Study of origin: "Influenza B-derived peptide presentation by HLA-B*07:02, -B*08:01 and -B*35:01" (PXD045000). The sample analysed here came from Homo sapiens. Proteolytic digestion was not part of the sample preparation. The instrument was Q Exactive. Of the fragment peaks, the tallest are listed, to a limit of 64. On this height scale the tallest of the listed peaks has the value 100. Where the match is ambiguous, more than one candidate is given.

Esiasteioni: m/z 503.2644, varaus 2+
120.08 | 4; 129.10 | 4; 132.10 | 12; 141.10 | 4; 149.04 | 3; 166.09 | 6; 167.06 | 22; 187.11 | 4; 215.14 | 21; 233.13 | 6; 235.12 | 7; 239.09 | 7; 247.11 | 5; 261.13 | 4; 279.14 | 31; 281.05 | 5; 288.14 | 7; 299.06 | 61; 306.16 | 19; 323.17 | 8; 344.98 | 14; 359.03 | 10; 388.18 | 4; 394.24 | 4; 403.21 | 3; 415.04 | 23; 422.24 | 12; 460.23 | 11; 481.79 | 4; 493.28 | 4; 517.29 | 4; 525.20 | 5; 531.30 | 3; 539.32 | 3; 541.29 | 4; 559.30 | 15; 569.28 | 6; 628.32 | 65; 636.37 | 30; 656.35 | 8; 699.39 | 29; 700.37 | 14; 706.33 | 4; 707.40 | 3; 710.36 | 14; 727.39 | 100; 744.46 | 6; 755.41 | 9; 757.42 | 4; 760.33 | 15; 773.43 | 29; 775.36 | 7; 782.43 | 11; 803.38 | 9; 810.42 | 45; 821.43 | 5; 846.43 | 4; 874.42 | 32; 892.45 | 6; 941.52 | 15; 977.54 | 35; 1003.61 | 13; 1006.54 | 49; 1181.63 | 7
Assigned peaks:
y1: 132.10
y2: 279.14
y6: 700.37
b3: 306.16
b4: 403.21
b6: 628.32
b7: 727.39
b8: 874.42
y2-CH4SO: 215.14
y2-H2O: 261.13
y5-CH4SO: 539.32
y6-CH4SO: 636.37
y7-CH4SO: 773.43
b3-H2O: 288.14
b7-NH3: 710.36
b8-CH4SO: 810.42
a2: 141.10
a7: 699.39
a8: 846.43
int PPQ: 323.17
int PPQV: 422.24
int HPPQ: 460.23
int PPQVM[+15.9949]: 569.28
int PHPPQV: 656.35
Sequence: APHPPQVM[+15.9949]L
Chance of being right: 99%
Not ruled out: none close
Modified residues: oxidation on M8 | Elemental formula: C45H72N12O12S | Error: +2.9 ppm | Cleavages seen: 5 of 8 | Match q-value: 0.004 | Protein match: Ataxin-2-like protein (ATXN2L, Q8WWM7) | Neutral mass: 1004.514 Da | Order not shown by the fragments: A1-H3, P5-Q6